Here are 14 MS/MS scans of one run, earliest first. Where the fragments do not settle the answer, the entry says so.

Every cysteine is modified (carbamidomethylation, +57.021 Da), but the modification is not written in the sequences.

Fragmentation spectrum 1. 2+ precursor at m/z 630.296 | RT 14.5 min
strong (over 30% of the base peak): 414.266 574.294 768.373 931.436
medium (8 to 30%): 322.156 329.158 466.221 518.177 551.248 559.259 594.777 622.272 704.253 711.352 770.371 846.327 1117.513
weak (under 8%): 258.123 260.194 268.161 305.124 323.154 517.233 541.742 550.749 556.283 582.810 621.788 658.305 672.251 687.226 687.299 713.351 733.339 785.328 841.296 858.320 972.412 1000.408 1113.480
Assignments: 260.194 y2 +LK | 414.266 y4 +PG | 574.294 y5 +C | 711.352 y6 +H | 768.373 y7 +G | 931.436 y8 +Y | 466.221 y8++ | 1117.513 y9 +W | 559.259 y9++ | 594.777 y10++ +A | 329.158 b3 +AAW | 846.327 b7 | 1113.480 b10 +PGL | 550.749 y9-NH3++ | 621.788 precursor-NH3++ | 258.123 internal AW | 268.161 internal PGL | 518.177 internal YGHC
Best hit: AAWYGHCPGLK
Chance of being right: 99%
Could also be: -
Modifications: only the fixed ones
Formula: C58H82N16O14S
Calculated monoisotopic mass: 1258.5917 Da
Explained intensity: 75%
Cleavage: one end was not made by the enzyme

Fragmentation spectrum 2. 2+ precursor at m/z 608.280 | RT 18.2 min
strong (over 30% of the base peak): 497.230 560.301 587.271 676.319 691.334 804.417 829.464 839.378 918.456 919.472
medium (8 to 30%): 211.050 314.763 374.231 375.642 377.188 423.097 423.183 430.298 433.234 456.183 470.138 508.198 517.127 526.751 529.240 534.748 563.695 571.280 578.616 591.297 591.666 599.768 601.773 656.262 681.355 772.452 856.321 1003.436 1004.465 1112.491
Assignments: 374.231 y3 +QVK | 560.301 y5 +DA | 691.334 y6 +M | 804.417 y7 +L | 918.456 y8 +N | 656.262 b6 | 508.198 b5-NH3 | 599.768 precursor-NH3++
Best hit: GE[Dehydrated]ENLMDAQVK
Chance of being right: 20%
Could also be: GEE[Dehydrated]NLMDAQVK (prob. 20%); anything else (prob. 60%)
The site of the modification is ambiguous.

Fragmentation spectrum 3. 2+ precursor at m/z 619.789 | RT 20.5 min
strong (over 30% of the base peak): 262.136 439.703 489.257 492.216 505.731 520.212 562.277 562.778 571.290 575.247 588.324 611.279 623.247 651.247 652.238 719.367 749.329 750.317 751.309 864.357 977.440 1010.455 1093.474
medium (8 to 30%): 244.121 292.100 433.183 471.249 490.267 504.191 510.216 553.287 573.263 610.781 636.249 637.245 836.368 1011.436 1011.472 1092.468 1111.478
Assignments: 262.136 y2 +DK | 489.257 y4 +NL | 588.324 y5 +V | 719.367 y6 +M | 1010.455 y9 +D[Dehydrated]GH | 505.731 y9++ | 562.277 y10++ +I | 520.212 b5 | 651.247 b6 +M | 750.317 b7 +V | 864.357 b8 +N | 977.440 b9 +L | 1092.468 b10 +D | 471.249 y4-H2O | 492.216 a5 | 836.368 a8 | 610.781 precursor-H2O++ | 611.279 precursor-NH3++ | 292.100 internal D[Dehydrated]GH | 1093.474 b10 13C
Best hit: DID[Dehydrated]GHMVNLDK
Chance of being right: 85%
Could also be: anything else (prob. 15%)
Modifications: dehydration on D3
Formula: C52H83N15O18S
Calculated monoisotopic mass: 1237.5761 Da
Explained intensity: 63%

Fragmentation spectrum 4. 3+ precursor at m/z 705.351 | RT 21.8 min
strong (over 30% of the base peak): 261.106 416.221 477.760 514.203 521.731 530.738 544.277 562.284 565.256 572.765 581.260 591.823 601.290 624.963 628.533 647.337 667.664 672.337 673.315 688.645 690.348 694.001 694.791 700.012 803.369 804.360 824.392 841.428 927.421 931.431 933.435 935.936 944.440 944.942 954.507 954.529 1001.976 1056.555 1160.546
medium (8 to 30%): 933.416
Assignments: -
Best hit: unidentified

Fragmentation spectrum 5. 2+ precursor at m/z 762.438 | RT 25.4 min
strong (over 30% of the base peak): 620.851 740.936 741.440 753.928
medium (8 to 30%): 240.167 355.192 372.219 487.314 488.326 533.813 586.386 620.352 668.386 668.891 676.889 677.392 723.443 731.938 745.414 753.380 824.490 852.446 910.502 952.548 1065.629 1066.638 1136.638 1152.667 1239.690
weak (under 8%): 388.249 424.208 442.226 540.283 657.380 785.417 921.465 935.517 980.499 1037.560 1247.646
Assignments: 388.249 y3 +QLK | 487.314 y4 +V | 586.386 y5 +V | 723.443 y6 +H | 824.490 y7 +T | 952.548 y8 +Q | 1065.629 y9 +L | 1152.667 y10 +S | 1239.690 y11 +S | 620.352 y11++ | 676.889 y12++ +L | 372.219 b3 +K[Carbamyl]LS | 1037.560 b9 | 1136.638 b10 +V | 935.517 y8-NH3 | 355.192 b3-NH3 | 442.226 b4-NH3 | 921.465 b8-NH3 | 1247.646 b11-NH3 | 753.928 precursor-NH3++ | 677.392 y12++ 13C | 1066.638 y9 13C
Best hit: K[Carbamyl]LSSLQTHVVQLK
Chance of being right: 85%
Could also be: [Carbamyl]-KLSSLQTHVVQLK (prob. 5%)
The site of the modification is ambiguous.
Modifications: carbamylation on K1
Formula: C67H118N20O20
Calculated monoisotopic mass: 1522.8831 Da
Explained intensity: 51%

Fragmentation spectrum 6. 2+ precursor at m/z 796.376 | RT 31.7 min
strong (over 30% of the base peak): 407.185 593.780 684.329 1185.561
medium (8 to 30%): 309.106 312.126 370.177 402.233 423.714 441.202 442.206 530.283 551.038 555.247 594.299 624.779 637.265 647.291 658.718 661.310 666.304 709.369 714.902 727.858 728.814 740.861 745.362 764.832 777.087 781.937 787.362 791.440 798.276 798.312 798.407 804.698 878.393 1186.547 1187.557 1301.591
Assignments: -
Best hit: unknown

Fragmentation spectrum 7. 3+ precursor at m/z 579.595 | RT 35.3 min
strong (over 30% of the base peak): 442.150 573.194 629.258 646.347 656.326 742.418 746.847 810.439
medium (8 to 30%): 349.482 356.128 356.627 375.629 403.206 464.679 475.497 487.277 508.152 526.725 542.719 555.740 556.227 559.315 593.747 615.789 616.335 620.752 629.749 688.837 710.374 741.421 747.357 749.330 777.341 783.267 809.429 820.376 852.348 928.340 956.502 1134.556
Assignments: 710.374 y6 | 809.429 y7 +V | 956.502 y8 +F | 442.150 b4 | 573.194 b5 +M | 928.340 b8 +HAF | 464.679 b8++ | 629.258 b11++ +VTE | 555.740 b10-H2O++ | 556.227 b10-NH3++ | 620.752 b11-NH3++
Best hit: QS[Dehydrated]EDMHAFVTEVAYK
Chance of being right: 15%
Could also be: QSED[Dehydrated]MHAFVTEVAYK (prob. 15%); QSE[Dehydrated]DMHAFVTEVAYK (prob. 10%); anything else (prob. 60%)
The site of the modification is ambiguous.

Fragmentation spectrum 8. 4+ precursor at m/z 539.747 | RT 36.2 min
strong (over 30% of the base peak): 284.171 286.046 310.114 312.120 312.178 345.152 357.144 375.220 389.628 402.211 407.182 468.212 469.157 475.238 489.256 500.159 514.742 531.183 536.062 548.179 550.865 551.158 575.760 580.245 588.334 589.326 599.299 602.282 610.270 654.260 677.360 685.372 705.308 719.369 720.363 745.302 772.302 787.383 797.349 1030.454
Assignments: 375.220 y3 +LDK | 489.256 y4 +N | 588.334 y5 +V | 719.369 y6 +M | 514.742 y9++ +DGH | 772.302 b7
Best hit: S[Dehydrated]MHEFSAKDIDGHMVNLDK
Chance of being right: 10%
Could also be: SMHEFS[Dehydrated]AKDIDGHMVNLDK (prob. 10%); SMHE[Dehydrated]FSAKDIDGHMVNLDK (prob. 10%); SMHEFSAKD[Dehydrated]IDGHMVNLDK (prob. 5%); anything else (prob. 65%)
The site of the modification is ambiguous.

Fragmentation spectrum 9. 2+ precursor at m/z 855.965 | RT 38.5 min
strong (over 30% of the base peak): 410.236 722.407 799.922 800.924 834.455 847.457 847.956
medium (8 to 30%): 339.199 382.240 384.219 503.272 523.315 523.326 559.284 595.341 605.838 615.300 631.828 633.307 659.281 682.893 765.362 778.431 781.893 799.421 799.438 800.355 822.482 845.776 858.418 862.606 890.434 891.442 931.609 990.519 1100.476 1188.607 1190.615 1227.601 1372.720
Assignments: 503.272 y5 | 890.434 y8 +SK[Carbamyl]E | 559.284 y10++ +QV | 1188.607 y11 +A | 1372.720 y13 +AI | 799.438 y15++ +PQ | 339.199 b3 +IPQ | 410.236 b4 +A | 523.326 b5 +I | 722.407 b7 +AQ | 615.300 y6-NH3 | 631.828 b12-NH3++ | 382.240 a4 | 847.457 precursor-NH3++ | 384.219 internal QAIA | 847.956 precursor-NH3++ 13C
Best hit: IPQAIAQVSK[Carbamyl]EAGVEK
Chance of being right: 25%
Could also be: IPQAIAQVSKEAGVEK[Carbamyl] (prob. 5%); anything else (prob. 70%)
The site of the modification is ambiguous.

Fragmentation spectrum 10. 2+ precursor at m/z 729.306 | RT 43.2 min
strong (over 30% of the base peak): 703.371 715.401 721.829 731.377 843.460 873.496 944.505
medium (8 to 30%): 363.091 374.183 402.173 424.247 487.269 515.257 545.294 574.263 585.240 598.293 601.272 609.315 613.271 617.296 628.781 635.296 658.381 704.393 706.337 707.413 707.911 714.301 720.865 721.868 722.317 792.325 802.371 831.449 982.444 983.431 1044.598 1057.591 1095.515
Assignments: 601.272 y5 | 982.444 y8 +SFF | 1095.515 y9 +I | 363.091 b3 +SDC
Best hit: SDCISFFHGMEK
Chance of being right: 45%
Could also be: anything else (prob. 55%)

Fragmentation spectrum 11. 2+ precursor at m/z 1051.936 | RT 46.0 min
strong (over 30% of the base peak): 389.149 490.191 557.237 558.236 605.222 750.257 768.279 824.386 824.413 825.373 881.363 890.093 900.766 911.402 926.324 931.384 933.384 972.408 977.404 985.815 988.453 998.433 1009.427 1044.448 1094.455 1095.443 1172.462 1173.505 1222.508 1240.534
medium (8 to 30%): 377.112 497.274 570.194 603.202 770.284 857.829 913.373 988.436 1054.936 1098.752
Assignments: -
Best hit: not identified

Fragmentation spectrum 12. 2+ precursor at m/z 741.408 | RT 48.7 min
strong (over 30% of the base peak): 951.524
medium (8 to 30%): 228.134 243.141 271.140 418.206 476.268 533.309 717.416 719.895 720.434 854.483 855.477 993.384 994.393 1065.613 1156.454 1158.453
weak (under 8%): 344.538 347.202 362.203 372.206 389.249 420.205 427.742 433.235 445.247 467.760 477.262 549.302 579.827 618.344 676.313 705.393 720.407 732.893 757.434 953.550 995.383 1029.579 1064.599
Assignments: 389.249 y3 +TIR | 717.416 y6 +QTV | 854.483 y7 +H | 427.742 y7++ | 951.524 y8 +P | 476.268 y8++ | 1064.599 y9 +L | 271.140 b3 +[Carbamyl]-GVA | 418.206 b4 +F | 467.760 y8-NH3++ | 243.141 a3 | 732.893 precursor-NH3++
Best hit: [Carbamyl]-GVAFLPHQTVTIR
Chance of being right: 80%
Could also be: anything else (prob. 20%)

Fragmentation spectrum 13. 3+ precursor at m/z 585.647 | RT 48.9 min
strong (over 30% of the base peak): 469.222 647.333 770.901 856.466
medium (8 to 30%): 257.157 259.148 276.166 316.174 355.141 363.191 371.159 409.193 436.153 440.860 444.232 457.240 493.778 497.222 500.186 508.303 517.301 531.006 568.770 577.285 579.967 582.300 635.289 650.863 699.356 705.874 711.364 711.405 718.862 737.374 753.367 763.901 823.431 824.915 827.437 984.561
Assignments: 517.301 y4 | 259.148 y4++ | 856.466 y7 +PIE | 984.561 y8 +K | 770.901 y12++ | 827.437 y13++ +I | 457.240 b4 | 257.157 y2-H2O | 753.367 b6-H2O | 579.967 precursor-NH3+++ | 469.222 internal PIEE
Best hit: TINQQWKPIEELQK
Chance of being right: 85%
Could also be: anything else (prob. 15%)
Modifications: none
Formula: C79H127N21O24
Calculated monoisotopic mass: 1753.9363 Da
Explained intensity: 42%
Cleavage: one end was not made by the enzyme

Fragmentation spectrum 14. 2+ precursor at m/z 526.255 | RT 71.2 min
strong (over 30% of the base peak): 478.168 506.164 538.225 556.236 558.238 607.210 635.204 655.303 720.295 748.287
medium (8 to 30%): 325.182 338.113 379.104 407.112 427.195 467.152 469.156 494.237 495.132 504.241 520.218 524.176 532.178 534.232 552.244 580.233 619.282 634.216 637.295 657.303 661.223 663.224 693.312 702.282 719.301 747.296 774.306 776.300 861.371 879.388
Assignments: 532.178 b4-H2O | 661.223 b5-H2O | 774.306 b6-H2O
Best hit: QYM[Oxidation]E[Dehydrated]EIIK
Chance of being right: 20%
Could also be: QYM[Oxidation]EE[Dehydrated]IIK (prob. 15%); anything else (prob. 65%)
The site of the modification is ambiguous.

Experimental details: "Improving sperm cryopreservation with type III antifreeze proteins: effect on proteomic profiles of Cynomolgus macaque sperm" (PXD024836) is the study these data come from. The sample: organism: Macaca fascicularis; material: sperm. Proteolytic enzyme: trypsin. Acquisition was done on timsTOF Pro.